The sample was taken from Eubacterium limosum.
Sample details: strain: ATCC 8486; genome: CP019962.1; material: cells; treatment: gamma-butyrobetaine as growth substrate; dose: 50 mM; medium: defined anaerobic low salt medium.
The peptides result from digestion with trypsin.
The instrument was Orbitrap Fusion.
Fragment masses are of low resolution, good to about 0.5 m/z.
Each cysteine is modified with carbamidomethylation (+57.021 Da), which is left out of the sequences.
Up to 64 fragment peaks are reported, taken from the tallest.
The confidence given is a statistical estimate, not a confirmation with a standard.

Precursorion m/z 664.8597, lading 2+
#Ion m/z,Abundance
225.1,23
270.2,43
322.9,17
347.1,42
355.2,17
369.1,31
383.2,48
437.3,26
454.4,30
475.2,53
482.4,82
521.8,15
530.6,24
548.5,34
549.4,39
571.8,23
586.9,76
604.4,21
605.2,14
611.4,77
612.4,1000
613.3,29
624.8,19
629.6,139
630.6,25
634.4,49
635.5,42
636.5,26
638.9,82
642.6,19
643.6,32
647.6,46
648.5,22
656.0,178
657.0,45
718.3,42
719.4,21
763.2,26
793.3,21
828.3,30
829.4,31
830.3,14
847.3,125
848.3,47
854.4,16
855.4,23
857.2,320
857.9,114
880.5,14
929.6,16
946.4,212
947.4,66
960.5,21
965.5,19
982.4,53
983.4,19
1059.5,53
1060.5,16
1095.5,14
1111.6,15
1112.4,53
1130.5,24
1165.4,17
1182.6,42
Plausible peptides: {"GVLIVENEQEAK": "99%"}
Elemental formula: C57H97N15O21
Matched intensity: 36%
Bond coverage: 9 of 11
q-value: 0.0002
Measured neutral mass: 1327.705 Da
Order taken from the database: G1-V2, E10-A11
Fragment ions: 270.2 [b3] | 347.1 [y3] | 383.2 [b4] | 454.4 [a5] | 475.2 [y4] | 482.4 [b5] | 586.9 [y10++] | 604.4 [y5] | 611.4 [b6] | 656.0 [precursor-H2O++] | 718.3 [y6] | 719.4 [y6 13C] | 829.4 [y7-H2O] | 847.3 [y7] | 848.3 [y7 13C] | 854.4 [b8] | 946.4 [y8] | 947.4 [y8 13C] | 965.5 [b9-NH3] | 982.4 [b9] | 983.4 [b9 13C] | 1059.5 [y9] | 1060.5 [y9 13C] | 1182.6 [b11]